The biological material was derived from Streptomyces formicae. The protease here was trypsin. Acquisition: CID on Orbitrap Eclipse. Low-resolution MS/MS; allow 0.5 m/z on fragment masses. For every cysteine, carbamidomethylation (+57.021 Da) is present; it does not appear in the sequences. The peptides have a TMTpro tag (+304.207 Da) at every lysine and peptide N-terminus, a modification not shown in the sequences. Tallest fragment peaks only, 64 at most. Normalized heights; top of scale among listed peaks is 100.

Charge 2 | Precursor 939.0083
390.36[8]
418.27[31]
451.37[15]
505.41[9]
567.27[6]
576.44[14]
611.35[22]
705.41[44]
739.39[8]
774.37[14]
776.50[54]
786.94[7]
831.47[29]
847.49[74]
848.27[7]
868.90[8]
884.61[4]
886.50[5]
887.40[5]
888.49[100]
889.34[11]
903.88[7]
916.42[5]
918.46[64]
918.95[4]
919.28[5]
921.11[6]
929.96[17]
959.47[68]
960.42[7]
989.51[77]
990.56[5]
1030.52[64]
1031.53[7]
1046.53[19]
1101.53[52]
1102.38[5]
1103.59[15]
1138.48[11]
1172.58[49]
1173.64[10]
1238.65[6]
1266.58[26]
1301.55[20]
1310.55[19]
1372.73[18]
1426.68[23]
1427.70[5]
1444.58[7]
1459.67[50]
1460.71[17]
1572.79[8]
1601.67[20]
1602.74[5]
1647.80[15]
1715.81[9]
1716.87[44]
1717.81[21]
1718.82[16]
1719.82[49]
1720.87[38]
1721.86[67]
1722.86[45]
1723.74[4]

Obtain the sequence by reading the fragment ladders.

Neutral precursor mass: 1876.002 Da, from m/z 939.0083 at charge 2+.

y ions, from the C-terminus, starting at water plus a proton (19.018):
y1 451.37: +432.35 = K(+304.21)
y2 611.35: +159.98 = C(+57.02)
y3 774.37: +163.02 = Y
y4 831.47: +57.10 = G
y5 888.49: +57.02 = G
y6 959.47: +70.98 = A
y7 1030.52: +71.05 = A
y8 1101.53: +71.01 = A
y9 1172.58: +71.05 = A
y10 1301.55: +128.97 = E
y11 1372.73: +71.18 = A
y12 1459.67: +86.94 = S
From the last y ion to the whole peptide (MH+): 417.34 = L/I with the terminal +304.21

Starting from a proton (1.007), the b series reads from the N-terminus:
b1 418.27: +417.26 = L/I with the terminal +304.21
b2 505.41: +87.14 = S
b3 576.44: +71.03 = A
b4 705.41: +128.97 = E
b5 776.50: +71.09 = A
b6 847.49: +70.99 = A
b7 918.46: +70.97 = A
b8 989.51: +71.05 = A
b9 1046.53: +57.02 = G
b10 1103.59: +57.06 = G
b11 1266.58: +162.99 = Y
b12 1426.68: +160.10 = C(+57.02)
Gap from the last b ion to MH+ - H2O: 432.32 = K(+304.21)

matched_peptide = LSAEAAAAGGYCK; calculated_mass = 1876.001 Da. The masses do not tell L from I, so that choice is not read from the ladders.

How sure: confident
Annotation:
mz,ion
390.36,a1
418.27,b1
451.37,y1
505.41,b2
576.44,b3
611.35,y2
705.41,b4
774.37,y3
776.50,b5
831.47,y4
847.49,b6
888.49,y5
889.34,y5 13C
918.46,b7
929.96,precursor-H2O(2+)
959.47,y6
960.42,y6 13C
989.51,b8
990.56,b8 13C
1030.52,y7
1031.53,y7 13C
1046.53,b9
1101.53,y8
1102.38,y8 13C
1103.59,b10
1172.58,y9
1173.64,y9 13C
1238.65,a11
1266.58,b11
1301.55,y10
1372.73,y11
1426.68,b12
1427.70,b12 13C
1459.67,y12
1460.71,y12 13C